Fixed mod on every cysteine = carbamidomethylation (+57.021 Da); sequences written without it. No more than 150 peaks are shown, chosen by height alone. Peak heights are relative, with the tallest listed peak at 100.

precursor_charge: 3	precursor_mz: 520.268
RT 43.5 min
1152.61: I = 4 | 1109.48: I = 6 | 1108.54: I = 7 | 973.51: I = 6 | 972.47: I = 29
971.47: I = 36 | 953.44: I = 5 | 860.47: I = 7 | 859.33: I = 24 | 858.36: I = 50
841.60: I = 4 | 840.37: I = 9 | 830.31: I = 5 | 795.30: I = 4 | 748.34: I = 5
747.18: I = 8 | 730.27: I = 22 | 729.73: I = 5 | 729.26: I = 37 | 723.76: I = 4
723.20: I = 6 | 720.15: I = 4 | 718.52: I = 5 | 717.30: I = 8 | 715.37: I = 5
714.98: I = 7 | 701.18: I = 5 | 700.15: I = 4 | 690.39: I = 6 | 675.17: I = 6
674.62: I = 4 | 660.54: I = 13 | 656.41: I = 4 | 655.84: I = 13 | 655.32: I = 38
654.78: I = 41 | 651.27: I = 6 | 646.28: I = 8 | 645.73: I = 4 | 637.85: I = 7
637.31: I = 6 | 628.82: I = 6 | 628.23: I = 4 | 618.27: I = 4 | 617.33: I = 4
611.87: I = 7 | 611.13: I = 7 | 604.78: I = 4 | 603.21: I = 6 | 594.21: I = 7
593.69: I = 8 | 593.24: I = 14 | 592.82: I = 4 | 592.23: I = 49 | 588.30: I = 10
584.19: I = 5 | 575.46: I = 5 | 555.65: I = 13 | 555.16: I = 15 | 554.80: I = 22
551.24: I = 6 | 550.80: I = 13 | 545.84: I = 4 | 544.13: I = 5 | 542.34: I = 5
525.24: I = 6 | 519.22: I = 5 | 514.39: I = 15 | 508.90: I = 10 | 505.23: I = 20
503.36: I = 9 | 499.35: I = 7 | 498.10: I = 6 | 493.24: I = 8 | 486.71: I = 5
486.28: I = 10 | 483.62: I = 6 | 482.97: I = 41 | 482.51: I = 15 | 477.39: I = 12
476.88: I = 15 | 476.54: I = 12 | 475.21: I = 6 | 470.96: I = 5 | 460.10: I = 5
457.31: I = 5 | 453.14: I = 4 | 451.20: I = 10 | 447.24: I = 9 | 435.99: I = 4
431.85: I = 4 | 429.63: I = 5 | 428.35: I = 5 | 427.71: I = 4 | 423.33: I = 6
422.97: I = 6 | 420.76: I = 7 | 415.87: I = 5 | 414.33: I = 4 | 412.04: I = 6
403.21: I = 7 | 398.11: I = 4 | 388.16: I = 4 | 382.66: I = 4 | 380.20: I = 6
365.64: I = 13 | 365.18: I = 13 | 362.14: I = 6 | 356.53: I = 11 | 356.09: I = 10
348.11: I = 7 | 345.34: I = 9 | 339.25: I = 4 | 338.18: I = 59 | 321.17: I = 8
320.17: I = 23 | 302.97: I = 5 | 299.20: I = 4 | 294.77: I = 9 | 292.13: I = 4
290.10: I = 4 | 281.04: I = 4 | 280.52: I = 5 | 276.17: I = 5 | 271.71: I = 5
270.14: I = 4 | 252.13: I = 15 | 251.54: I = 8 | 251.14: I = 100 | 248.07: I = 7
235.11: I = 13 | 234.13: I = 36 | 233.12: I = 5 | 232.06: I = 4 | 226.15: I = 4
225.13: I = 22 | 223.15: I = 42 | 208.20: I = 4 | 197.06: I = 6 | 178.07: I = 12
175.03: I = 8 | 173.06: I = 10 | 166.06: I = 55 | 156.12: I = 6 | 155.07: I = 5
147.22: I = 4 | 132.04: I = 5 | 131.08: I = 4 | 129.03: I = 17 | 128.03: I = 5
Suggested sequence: LHSLHLEHSCLGR
Estimated confidence: near certain, 99%
Also possible: none close
Modifications: only the fixed ones
Molecular formula: C66H107N23O19S
Calculated monoisotopic mass: 1557.7834 Da
Share of listed intensity explained: 41%
Bond coverage: 12 of 12
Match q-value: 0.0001
Peak assignments: 175.03 y1 | 232.06 y2 | 345.34 y3 | 173.06 y3++ | 505.23 y4 | 592.23 y5 | 729.26 y6 | 365.18 y6++ | 858.36 y7 | 971.47 y8 | 486.28 y8++ | 1108.54 y9 | 554.80 y9++ | 654.78 y11++ | 482.97 y12+++ | 251.14 b2 | 338.18 b3 | 451.20 b4 | 588.30 b5 | 294.77 b5++ | 840.37 y7-H2O | 233.12 b2-H2O | 320.17 b3-H2O | 223.15 a2 | 514.39 precursor-H2O+++ | 859.33 y7 13C | 1109.48 y9 13C

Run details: Biological source: Mus musculus. The digesting enzyme was trypsin. Fragment tolerance: 0.5 m/z.